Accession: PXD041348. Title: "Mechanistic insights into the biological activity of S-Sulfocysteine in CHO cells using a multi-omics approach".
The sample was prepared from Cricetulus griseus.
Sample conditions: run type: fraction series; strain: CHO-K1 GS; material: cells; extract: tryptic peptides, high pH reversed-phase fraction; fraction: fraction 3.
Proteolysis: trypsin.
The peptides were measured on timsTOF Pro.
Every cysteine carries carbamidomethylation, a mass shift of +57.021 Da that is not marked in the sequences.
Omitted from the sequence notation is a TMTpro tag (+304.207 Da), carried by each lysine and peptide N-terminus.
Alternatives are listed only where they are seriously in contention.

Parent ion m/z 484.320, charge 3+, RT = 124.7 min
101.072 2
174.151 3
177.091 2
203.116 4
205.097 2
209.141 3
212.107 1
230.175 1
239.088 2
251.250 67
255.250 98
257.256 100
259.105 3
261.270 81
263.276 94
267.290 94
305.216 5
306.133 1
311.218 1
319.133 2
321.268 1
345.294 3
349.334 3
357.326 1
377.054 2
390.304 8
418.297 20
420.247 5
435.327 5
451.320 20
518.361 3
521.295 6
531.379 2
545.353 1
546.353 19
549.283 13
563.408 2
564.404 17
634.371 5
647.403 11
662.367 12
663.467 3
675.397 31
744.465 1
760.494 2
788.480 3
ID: LQELVLK - 98%
PTMs: only the fixed ones
Monoisotopic mass: 1449.9416 Da
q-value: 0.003
Observed mass: 1449.938 Da
Order taken from the database: none
Marked peaks: 451.32 -> y1; 564.40 -> y2; 663.47 -> y3; 418.30 -> b1; 546.35 -> b2; 675.40 -> b3; 788.48 -> b4; 390.30 -> a1; 518.36 -> a2; 647.40 -> a3; 101.07 -> immonium Q; 305.22 -> whole tag